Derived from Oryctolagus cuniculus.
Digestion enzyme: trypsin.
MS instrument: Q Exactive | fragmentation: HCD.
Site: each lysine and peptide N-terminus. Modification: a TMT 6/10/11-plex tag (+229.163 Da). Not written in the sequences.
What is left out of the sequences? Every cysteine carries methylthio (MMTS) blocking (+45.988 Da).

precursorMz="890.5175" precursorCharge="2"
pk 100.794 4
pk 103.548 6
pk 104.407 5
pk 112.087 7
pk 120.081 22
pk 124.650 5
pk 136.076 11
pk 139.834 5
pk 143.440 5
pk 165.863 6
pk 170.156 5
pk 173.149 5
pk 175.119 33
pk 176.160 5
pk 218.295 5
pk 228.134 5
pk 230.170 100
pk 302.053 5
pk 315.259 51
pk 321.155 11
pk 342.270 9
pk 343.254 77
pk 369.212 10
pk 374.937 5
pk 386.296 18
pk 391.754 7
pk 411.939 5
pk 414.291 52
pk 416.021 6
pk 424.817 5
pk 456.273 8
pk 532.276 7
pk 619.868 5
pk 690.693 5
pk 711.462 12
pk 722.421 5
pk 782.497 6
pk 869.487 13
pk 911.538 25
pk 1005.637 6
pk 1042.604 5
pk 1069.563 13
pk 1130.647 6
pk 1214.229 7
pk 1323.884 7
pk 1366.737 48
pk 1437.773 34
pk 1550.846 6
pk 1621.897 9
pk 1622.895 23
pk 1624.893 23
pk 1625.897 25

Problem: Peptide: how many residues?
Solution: 14 residues long.

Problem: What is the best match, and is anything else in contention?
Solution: IAPSLAEFALSLYR
Probability correct: 0.99

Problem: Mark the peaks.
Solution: {"112.087": "immonium R-NH3", "120.081": "immonium F", "136.076": "immonium Y", "175.119": "y1", "230.170": "cleaved tag", "315.259": "a1", "321.155": "y2-NH3", "343.254": "b1", "369.212": "internal APSL", "386.296": "a2", "414.291": "b2", "711.462": "b5", "722.421": "y6", "782.497": "b6", "869.487": "y7", "911.538": "b7", "1069.563": "y9", "1366.737": "y12", "1437.773": "y13"}

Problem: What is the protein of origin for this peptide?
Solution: Alpha-1-antiproteinase F (P23035), residues 45 to 58; the same sequence is also encoded elsewhere (other genes: 4).

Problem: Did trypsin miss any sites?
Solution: None.

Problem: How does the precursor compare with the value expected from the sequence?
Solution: Referenced to the computed m/z of 890.5140, the error is +4.0 ppm.